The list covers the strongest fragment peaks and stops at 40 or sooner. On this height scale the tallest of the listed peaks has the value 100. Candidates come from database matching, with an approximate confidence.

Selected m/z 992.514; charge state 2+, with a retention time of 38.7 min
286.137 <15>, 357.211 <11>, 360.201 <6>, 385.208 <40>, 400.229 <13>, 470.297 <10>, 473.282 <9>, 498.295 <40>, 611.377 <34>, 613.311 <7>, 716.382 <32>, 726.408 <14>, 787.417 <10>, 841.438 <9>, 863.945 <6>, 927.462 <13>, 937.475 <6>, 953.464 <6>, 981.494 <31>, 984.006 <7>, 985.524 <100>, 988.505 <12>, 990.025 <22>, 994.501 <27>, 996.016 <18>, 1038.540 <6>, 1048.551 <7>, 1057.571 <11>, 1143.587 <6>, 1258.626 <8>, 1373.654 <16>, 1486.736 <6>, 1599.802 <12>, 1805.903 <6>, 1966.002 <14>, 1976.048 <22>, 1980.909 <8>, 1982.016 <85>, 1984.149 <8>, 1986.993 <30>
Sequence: GDLVILDDSAPTAGWLQGR (0.99)
Mods: none | Formula: C87H138N24O29 | Bond coverage: 11 of 18 | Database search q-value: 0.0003 | Source protein: Dynamin-binding protein (Dnmbp, Q6TXD4) | Residues: 90-108 | Organism: Mus musculus | Precursor neutral mass: 1983.013 Da | Order not shown by the fragments: G1-L3, S9-A10, P11-T12, G14-W15, Q17-R19
Matched peaks: 286.14 -> b3, 357.21 -> a4, 360.20 -> y3, 385.21 -> b4, 470.30 -> a5, 473.28 -> y4, 498.30 -> b5, 611.38 -> b6, 716.38 -> y6, 726.41 -> b7, 787.42 -> y7, 841.44 -> b8, 981.49 -> b10-H2O, 984.01 -> prec-NH3²⁺, 985.52 -> y9, 1038.54 -> y10-H2O, 1143.59 -> y11, 1258.63 -> y12, 1373.65 -> y13, 1486.74 -> y14, 1599.80 -> y15

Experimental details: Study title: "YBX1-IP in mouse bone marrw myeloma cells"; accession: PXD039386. Source species: Mus musculus. Sample details: material: bone marrow myeloma cells; treatment: immunoprecipitation with anti-YBX1 antibody; extract: YBX1 immunoprecipitate, in-gel trypsin digest. Proteins were cut into peptides with trypsin. Which instrument and fragmentation? Q Exactive HF and CID.